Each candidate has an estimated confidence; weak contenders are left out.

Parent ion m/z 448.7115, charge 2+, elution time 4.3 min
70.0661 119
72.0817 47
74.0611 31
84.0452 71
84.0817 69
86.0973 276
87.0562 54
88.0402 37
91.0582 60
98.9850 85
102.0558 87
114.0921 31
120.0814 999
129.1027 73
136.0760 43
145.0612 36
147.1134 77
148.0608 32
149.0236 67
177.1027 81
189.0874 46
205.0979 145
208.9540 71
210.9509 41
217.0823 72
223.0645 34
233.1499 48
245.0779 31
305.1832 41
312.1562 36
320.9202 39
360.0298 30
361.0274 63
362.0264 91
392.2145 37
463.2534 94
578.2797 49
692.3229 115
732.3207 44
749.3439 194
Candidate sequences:
* FGNDASSAK (99%)
Calculated mass: 895.4036 Da
Share of listed intensity explained: 57%
Precursor neutral mass: 895.408 Da
What each peak is:
- immonium K-NH3, 84.08
- immonium N, 87.06
- immonium D, 88.04
- immonium F, 120.08
- y1-H2O, 129.10
- y1, 147.11
- a2, 177.10
- b2, 205.10
- y3, 305.18
- y4, 392.21
- y5, 463.25
- y6, 578.28
- y7, 692.32
- y8-NH3, 732.32
- y8, 749.34

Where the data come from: The sample was prepared from Homo sapiens. Recorded for this sample: strain: A549; material: cells; treatment: TNF-alpha; extract: TiO2 phosphopeptide enrichment. The fragmentation method was HCD.